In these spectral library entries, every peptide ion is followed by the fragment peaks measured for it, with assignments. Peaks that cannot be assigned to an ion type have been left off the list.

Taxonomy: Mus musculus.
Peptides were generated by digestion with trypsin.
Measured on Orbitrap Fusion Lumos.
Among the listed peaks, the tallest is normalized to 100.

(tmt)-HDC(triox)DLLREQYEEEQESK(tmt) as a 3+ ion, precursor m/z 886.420
230.17 (32) <whole tag>
270.19 (6) <int LR>
286.15 (5) <int RE>
339.23 (6) <a1>
367.23 (18) <b1>
376.28 (20) <y1>
383.28 (5) <int LLR>
414.21 (6) <int REQ>
482.26 (59) <b2>
498.30 (3) <int DLLR>
527.30 (3) <int LREQ>
565.78 (12) <b7^2>
630.30 (5) <b8^2>
633.25 (6) <b3>
694.33 (3) <b9^2>
730.27 (6) <b4-H2O>
748.28 (100) <b4>
833.37 (6) <a5>
833.40 (3) <y11-H2O^2>
833.89 (12) <y11-NH3^2>
842.40 (53) <y11^2>
861.36 (15) <b5>
890.44 (7) <y12-NH3^2>
898.95 (24) <y12^2>
899.45 (41) <y12^2 isotope>
955.49 (15) <y13^2>
955.99 (30) <y13^2 isotope>
1004.49 (4) <y14-NH3^2>
1013.00 (14) <y14^2>
1013.50 (31) <y14^2 isotope>
1130.55 (4) <b7>
1270.60 (9) <y8>
1381.64 (3) <y9-NH3>
1527.69 (6) <y10>
Posterior probability: 90%

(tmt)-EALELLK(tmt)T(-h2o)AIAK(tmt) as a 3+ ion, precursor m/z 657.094
102.05 (12) <E immonium>
230.17 (100) <whole tag>
331.22 (9) <a1>
359.21 (24) <b1>
376.28 (60) <y1>
430.25 (14) <b2>
447.31 (29) <y2>
536.37 (13) <y6^2>
543.33 (15) <b3>
560.40 (14) <y3>
592.91 (5) <y7^2>
593.41 (7) <y7^2 isotope>
614.41 (6) <y4-NH3>
628.40 (11) <b7^2>
631.43 (12) <y4>
649.45 (9) <y8^2>
649.95 (12) <y8^2 isotope>
669.92 (11) <b8^2>
670.42 (15) <b8^2 isotope>
672.38 (23) <b4>
705.44 (8) <b9^2>
705.94 (13) <b9^2 isotope>
714.47 (30) <y5>
761.98 (6) <b10^2>
770.52 (8) <y10^2>
771.02 (8) <y10^2 isotope>
785.46 (16) <b5>
806.03 (7) <y11^2>
870.56 (10) <a6>
898.55 (6) <b6>
Posterior probability: 90%

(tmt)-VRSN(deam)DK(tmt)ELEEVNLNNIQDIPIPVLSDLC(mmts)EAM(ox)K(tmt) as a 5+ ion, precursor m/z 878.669
169.13 (27) <int PV-CO>
183.15 (22) <int IP-CO>
197.13 (29) <int PV>
211.14 (7) <int IP>
230.17 (25) <whole tag>
244.09 (7) <int QD>
310.21 (14) <int IPV>
344.20 (37) <b4^2>
357.18 (8) <int IQD>
376.28 (44) <y1>
459.31 (24) <y2-CH4SO>
512.27 (24) <int PVLSD>
523.31 (23) <y2>
530.35 (29) <y3-CH4SO>
594.35 (31) <y3>
625.01 (18) <b12^3>
659.39 (18) <y4-CH4SO>
662.70 (11) <b13^3>
687.40 (15) <b4>
700.72 (19) <b14^3>
723.39 (11) <y4>
738.73 (32) <b15^3>
776.43 (9) <b16^3>
776.76 (20) <b16^3 isotope>
802.43 (10) <b5>
808.39 (25) <y5-CH4SO>
819.11 (6) <b17^3>
819.45 (12) <b17^3 isotope>
830.45 (8) <b10^2>
830.95 (10) <b10^2 isotope>
857.45 (57) <b18^3>
857.79 (100) <b18^3 isotope>
872.39 (26) <y5>
895.15 (14) <b19^3>
921.48 (7) <y6-CH4SO>
937.01 (24) <b12^2>
993.55 (9) <b13^2>
1050.57 (16) <b14^2>
1099.08 (7) <b15-NH3^2>
1100.50 (6) <y7>
1107.59 (19) <b15^2>
1123.53 (8) <y8-CH4SO>
1164.14 (7) <b16^2>
1187.53 (7) <y8>
1285.68 (14) <b18^2>
1432.74 (6) <y11-CH4SO>
Posterior probability: 98%

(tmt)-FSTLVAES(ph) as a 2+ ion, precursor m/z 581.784
102.05 (5) <E immonium>
120.08 (8) <F immonium>
171.11 (3) <int VA>
173.09 (8) <int AE-CO>
186.02 (11) <y1>
201.09 (12) <int AE>
217.08 (4) <y2-H3PO4>
230.17 (17) <whole tag>
288.12 (9) <y3-H3PO4>
297.05 (21) <y2-H2O>
315.06 (12) <y2>
368.09 (7) <y3-H2O>
377.24 (8) <b1>
386.10 (13) <y3>
464.27 (7) <b2>
537.32 (5) <a3>
547.31 (9) <b3-H2O>
565.32 (44) <b3>
650.41 (15) <a4>
660.39 (12) <b4-H2O>
678.40 (100) <b4>
749.48 (10) <a5>
777.47 (64) <b5>
820.51 (3) <a6>
848.51 (25) <b6>
977.55 (4) <b7>
Posterior probability: 99%